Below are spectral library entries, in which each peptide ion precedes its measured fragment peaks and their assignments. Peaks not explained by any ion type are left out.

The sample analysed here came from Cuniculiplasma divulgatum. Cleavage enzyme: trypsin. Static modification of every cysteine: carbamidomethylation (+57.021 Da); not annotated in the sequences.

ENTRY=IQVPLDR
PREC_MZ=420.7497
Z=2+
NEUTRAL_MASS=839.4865
|| mz || Abund || Ion ||
|| 214.1520 || 43 || a2 ||
|| 224.1365 || 23 || b2-H2O ||
|| 242.1466 || 55 || b2 ||
|| 273.1160 || 22 || y2-NH3 ||
|| 500.2792 || 90 || y4 ||
|| 599.3519 || 100 || y5 ||
|| 727.4147 || 29 || y6 ||
Assignment confidence: 0.95